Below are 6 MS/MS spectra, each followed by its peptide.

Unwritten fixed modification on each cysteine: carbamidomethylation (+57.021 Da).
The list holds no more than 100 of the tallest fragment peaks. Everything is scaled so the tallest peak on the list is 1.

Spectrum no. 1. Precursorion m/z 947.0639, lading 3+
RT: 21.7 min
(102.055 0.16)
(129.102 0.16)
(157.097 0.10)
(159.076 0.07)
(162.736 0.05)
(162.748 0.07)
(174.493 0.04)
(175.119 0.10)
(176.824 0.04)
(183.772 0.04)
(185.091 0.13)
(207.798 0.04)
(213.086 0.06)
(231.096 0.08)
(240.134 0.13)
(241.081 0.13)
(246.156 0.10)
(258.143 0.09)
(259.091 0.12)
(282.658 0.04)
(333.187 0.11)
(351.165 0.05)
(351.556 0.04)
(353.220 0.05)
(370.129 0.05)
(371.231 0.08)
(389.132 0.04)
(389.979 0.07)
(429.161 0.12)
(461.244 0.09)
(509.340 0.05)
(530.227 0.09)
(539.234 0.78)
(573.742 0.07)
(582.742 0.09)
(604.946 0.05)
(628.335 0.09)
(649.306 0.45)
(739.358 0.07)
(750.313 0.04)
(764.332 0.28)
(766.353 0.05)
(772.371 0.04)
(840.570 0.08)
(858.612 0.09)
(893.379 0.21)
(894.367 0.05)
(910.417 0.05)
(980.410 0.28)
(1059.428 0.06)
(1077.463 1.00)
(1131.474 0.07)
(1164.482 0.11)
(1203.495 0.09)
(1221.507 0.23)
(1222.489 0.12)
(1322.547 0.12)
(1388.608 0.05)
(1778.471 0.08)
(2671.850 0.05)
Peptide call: EKLQEEGGGSDEEETGSPSEDGMQSAR - high, 99%
PTMs: none; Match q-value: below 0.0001; Protein's organism: Homo sapiens
Explained peaks:
y10 1077.463
y10++ 539.234
y6 649.306
y7 764.332
y9 980.410
y12 1221.507
y8 893.379
a1 102.055
internal-SP 185.091
internal-EE-H2O 241.081
b2-H2O 240.134
y13 1322.547
internal-PSED 429.161
internal-EE 259.091
y3 333.187
y11 1164.482
internal-SP-CO 157.097
y1 175.119
y2 246.156
y11++ 582.742
y10-H2O++ 530.227
y4 461.244
b5 628.335
b2 258.143
y12-H2O 1203.495
b3 371.231
internal-ET 231.096
y11-H2O++ 573.742
b6-H2O 739.358
internal-TG 159.076
internal-ET-H2O 213.086
b3-H2O 353.220
b9-H2O 910.417
b14-H2O++ 750.313
internal-GSDE 389.132

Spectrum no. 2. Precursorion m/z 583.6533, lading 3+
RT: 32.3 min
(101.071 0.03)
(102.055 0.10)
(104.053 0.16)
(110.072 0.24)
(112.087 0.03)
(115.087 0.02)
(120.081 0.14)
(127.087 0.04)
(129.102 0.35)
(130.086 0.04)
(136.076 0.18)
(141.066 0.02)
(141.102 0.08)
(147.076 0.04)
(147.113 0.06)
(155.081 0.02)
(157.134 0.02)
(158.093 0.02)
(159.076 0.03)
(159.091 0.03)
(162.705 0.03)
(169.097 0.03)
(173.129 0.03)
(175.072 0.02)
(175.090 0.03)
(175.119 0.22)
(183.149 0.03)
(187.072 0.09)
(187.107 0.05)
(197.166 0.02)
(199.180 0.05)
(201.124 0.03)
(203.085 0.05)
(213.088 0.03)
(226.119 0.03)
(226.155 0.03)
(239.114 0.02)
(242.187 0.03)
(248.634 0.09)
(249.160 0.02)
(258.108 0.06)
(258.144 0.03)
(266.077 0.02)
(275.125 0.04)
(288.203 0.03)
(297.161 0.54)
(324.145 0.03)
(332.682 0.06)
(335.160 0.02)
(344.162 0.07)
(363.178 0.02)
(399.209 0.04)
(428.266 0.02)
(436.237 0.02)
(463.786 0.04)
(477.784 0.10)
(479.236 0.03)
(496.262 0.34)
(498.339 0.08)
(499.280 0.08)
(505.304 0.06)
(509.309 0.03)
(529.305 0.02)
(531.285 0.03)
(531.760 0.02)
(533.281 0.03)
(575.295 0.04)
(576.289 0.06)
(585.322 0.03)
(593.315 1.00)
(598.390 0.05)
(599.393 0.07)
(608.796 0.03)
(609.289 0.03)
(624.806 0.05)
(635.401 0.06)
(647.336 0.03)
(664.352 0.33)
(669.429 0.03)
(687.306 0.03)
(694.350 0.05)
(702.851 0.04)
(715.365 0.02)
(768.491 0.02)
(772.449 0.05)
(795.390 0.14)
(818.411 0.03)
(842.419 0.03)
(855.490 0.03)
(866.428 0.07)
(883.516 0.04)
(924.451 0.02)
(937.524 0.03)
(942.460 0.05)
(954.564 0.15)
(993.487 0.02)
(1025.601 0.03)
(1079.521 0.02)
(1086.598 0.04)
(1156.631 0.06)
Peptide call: KLKLDVGEAMAPPSHR - high, 99%
PTMs: none; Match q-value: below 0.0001; Protein's organism: Homo sapiens
Explained peaks:
y5 593.315
y5++ 297.161
y4 496.262
y6 664.352
imm H 110.072
y1 175.119
imm M 104.053
b9 954.564
y7 795.390
imm E 102.055
b9++ 477.784
y4++ 248.634
internal-GE 187.072
internal-AP-CO 141.102
y8 866.428
internal-GEA 258.108
b11 1156.631
y11++ 576.289
y6++ 332.682
b5 598.390
internal-AM 203.085
y3 399.209
b8 883.516
internal-GE-CO 159.076
b2 242.187
y4-NH3 479.236
internal-AM-CO 175.090
imm R-NH3 112.087
b9-NH3 937.524
internal-AP 169.097
y1-NH3 158.093

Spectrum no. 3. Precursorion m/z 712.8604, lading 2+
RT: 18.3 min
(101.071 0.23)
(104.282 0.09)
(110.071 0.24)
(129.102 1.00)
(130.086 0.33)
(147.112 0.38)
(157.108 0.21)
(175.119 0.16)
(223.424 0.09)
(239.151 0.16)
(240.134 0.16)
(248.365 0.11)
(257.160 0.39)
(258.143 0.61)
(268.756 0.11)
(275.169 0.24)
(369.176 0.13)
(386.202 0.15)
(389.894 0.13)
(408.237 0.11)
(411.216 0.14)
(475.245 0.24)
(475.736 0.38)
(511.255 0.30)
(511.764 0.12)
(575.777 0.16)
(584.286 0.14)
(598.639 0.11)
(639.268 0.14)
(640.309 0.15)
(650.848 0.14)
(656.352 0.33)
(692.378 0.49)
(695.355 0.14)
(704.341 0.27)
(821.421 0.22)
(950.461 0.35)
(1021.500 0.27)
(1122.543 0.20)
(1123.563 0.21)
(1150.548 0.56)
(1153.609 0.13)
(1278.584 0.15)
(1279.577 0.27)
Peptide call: RLHGLDEEAEQK - high, 99%
PTMs: none; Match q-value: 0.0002; Protein's organism: Homo sapiens
Explained peaks:
y1-H2O 129.102
y2-NH3 258.143
b10 1150.548
b6 692.378
y2-H2O 257.160
b8++ 475.736
y1 147.112
b8 950.461
y1-NH3 130.086
b9++ 511.255
b9 1021.500
precursor-NH3++ 704.341
imm H 110.071
y2 275.169
y4 475.245
imm Q 101.071
b7 821.421
a10 1122.543
b10++ 575.777
y3-H2O 386.202
b11 1278.584
b7++ 411.216

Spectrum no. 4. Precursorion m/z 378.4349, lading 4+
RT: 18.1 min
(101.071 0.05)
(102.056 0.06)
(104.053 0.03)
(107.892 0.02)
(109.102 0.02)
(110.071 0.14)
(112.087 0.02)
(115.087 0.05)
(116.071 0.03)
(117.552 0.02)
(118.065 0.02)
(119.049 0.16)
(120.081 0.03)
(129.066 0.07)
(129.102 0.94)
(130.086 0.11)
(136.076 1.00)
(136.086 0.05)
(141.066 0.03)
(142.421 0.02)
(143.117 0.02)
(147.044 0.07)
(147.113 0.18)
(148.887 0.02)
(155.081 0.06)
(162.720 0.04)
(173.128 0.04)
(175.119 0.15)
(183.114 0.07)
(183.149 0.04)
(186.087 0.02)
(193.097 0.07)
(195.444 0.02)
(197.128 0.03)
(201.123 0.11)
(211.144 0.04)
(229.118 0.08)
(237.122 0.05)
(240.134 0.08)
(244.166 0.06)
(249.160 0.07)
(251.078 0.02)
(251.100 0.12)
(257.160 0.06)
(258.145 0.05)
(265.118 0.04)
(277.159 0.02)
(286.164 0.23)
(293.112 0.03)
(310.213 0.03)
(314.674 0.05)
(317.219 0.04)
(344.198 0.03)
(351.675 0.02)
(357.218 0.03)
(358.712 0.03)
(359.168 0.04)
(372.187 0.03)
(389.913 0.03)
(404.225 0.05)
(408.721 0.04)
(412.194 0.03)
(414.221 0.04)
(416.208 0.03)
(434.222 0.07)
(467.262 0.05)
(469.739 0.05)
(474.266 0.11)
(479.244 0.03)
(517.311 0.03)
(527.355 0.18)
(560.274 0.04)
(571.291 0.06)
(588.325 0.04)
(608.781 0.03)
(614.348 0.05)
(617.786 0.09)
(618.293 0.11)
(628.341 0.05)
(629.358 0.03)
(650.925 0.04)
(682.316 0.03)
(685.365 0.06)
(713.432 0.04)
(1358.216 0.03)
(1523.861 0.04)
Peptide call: YLDYEKQHGTEK - high, 99%
PTMs: none; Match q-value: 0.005; Protein's organism: Homo sapiens
Explained peaks:
imm Y 136.076
y1-H2O 129.102
y1 147.113
imm H 110.071
b10++ 618.293
y1-NH3 130.086
y10++ 617.786
a2 249.160
y4 434.222
imm E 102.056
y2-H2O 258.145
imm Q 101.071
y8-H2O++ 469.739
y9++ 560.274
y7++ 414.221
y10-H2O++ 608.781
y6-NH3 682.316
y4-H2O 416.208
y10+++ 412.194

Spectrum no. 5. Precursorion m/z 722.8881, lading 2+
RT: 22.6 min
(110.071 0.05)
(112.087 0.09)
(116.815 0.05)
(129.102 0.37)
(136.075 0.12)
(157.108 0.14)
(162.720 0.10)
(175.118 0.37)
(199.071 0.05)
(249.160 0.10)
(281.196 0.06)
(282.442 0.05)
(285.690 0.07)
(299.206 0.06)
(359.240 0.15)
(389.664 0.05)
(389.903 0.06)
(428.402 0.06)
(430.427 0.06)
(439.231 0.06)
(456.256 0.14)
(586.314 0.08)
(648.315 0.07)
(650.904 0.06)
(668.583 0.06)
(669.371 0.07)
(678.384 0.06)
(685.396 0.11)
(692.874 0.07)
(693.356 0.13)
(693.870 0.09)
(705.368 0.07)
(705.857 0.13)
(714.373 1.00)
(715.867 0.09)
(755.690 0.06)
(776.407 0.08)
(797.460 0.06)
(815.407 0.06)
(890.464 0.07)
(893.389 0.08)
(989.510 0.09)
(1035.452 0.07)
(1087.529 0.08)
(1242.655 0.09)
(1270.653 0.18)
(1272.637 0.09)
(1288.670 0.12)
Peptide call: RGLEVNKCEIAR - high, 99%
PTMs: only the fixed ones; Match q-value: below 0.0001; Protein's organism: Homo sapiens
Explained peaks:
precursor-NH3++ 714.373
y1 175.118
b11 1270.653
y3 359.240
y1-H2O 157.108
b4 456.256
y11 1288.670
y8 989.510
a11 1242.655
imm R-NH3 112.087
y6 776.407
b6 669.371
y5 648.315
b4-NH3 439.231
b7 797.460

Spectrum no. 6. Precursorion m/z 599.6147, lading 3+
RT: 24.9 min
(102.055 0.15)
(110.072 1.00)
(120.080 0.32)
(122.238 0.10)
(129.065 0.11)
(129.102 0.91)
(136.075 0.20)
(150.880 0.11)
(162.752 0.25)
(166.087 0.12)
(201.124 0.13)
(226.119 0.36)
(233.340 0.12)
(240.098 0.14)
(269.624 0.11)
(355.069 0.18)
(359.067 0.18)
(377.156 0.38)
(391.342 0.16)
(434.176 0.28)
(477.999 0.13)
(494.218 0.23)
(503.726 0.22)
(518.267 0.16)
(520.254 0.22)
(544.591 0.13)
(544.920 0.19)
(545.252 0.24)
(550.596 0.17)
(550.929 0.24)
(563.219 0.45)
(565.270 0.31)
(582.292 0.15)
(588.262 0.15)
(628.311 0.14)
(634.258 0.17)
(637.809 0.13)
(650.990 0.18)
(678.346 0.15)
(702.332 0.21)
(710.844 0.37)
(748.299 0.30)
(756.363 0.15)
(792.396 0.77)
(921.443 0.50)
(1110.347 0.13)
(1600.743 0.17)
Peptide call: (pyro)-QQHGEANKENIRQDF - high, 99%
PTMs: cyclisation to pyroglutamate on the N-terminus; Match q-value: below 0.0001; Protein's organism: Homo sapiens
Explained peaks:
imm H 110.072
y6 792.396
y7 921.443
b5 563.219
b3 377.156
y12++ 710.844
imm F 120.080
y4 565.270
b7 748.299
b4 434.176
b9-H2O++ 494.218
y12-NH3++ 702.332
b6 634.258
y5 678.346
imm E 102.055
y9++ 582.292
b2 240.098
y1 166.087

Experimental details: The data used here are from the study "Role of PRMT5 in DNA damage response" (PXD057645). The sample was sourced from Homo sapiens. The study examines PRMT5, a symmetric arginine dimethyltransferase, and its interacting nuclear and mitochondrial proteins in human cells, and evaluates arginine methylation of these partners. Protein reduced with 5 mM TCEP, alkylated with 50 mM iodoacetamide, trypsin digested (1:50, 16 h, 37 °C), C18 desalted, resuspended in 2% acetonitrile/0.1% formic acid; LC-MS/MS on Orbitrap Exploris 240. Recorded for this sample: treatment: untreated. enzyme=trypsin. Instrument = Orbitrap Exploris 240; fragmentation = HCD.